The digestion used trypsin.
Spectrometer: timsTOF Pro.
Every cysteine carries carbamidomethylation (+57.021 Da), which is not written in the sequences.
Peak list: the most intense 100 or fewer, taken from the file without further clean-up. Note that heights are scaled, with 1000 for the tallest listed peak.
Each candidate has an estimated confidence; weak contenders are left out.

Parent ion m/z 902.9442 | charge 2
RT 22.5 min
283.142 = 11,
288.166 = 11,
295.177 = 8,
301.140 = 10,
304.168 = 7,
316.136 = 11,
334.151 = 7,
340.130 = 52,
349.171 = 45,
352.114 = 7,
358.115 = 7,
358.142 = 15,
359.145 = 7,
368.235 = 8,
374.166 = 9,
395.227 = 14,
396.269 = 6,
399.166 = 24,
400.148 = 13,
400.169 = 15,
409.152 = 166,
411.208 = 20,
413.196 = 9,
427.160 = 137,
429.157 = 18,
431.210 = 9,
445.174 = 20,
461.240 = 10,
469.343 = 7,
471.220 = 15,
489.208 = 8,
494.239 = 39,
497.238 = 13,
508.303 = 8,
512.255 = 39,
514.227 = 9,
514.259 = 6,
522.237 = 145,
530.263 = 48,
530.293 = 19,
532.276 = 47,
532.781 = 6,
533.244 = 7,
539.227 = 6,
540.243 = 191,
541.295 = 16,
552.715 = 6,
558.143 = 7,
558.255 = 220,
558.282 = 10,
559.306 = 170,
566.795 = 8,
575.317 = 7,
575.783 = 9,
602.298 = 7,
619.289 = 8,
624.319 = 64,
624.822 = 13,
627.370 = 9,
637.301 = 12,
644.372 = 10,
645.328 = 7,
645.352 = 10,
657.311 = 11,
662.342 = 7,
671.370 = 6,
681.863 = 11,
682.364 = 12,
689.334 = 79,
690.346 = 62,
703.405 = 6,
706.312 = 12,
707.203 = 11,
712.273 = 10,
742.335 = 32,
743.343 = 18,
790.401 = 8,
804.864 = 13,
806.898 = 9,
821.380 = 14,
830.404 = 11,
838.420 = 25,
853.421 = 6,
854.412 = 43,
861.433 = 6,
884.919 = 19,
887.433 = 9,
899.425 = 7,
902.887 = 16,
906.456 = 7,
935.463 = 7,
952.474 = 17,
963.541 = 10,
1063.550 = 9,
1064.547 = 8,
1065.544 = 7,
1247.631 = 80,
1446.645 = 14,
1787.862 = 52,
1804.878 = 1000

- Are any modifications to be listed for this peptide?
  No, none.

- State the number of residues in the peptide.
  16 residues.

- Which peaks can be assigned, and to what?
  349.171 y3+
559.306 y5+
690.346 y6+
1063.550 y9+
532.276 y9++
1247.631 y11+
624.319 y11++
838.420 y15++
358.142 b3+
445.174 b4+
558.255 b5+
742.335 b7+
952.474 b9+
541.295 y5-H2O+
340.130 b3-H2O+
427.160 b4-H2O+
540.243 b5-H2O+
637.301 b6-H2O+
821.380 b8-H2O+
530.263 a5+
1804.878 parent+
395.227 internal-LPSP
461.240 internal-SPIY
602.298 internal-PIYMP
689.334 internal-PSPIYM
359.145 b3+ iso1
532.781 y9++ iso1
624.822 y11++ iso1
743.343 b7+ iso1
1064.547 y9+ iso1
1065.544 y9+ iso2

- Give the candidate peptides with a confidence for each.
  EPMSLPSPIYMPIDSK
Chance of being right: 0.99
Close rivals: none in contention

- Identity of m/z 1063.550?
  m/z 1063.550 corresponds to y9+, i.e. the last 9 residues (PIYMPIDSK), charge 1+.

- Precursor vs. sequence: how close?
  The error is -2.7 ppm, given a calculated m/z of 902.9466.

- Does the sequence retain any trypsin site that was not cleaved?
  None.